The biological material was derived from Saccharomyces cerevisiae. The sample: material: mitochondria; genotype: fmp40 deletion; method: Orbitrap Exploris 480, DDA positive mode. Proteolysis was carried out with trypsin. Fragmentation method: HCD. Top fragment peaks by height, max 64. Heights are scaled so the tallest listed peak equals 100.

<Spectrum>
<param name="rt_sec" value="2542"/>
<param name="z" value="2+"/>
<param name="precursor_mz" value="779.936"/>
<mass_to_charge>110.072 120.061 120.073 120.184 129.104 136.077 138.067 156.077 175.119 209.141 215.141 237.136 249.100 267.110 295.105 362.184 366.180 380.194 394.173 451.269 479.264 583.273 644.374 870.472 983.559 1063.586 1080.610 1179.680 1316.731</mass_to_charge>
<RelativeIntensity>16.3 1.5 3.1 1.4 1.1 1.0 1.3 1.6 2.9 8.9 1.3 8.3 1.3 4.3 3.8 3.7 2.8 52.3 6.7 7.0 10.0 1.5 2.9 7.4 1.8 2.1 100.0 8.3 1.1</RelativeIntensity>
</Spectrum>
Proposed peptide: IEHVPLPENEIIR (prob. 99%)
Modified residues: none; Formula: C70H115N19O21; Calculated monoisotopic mass: 1557.8515 Da; From protein: Large ribosomal subunit protein mL61 (MRP49, P32388); Location: 117-129; Taxon: Saccharomyces cerevisiae; Neutral mass: 1557.857 Da
Fragment matches: 175.119 y(1), 644.374 y(5), 870.472 y(7), 983.559 y(8), 1080.610 y(9), 1179.680 y(10), 1316.731 y(11), 380.194 b(3), 479.264 b(4), 1063.586 y(9)-17, 362.184 b(3)-18, 215.141 a(2), 451.269 a(4), 209.141 HV-28 internal, 237.136 HV internal, 249.100 EH-18 internal, 267.110 EH internal, 366.180 EHV internal, 583.273 PENEI internal, 110.072 imm H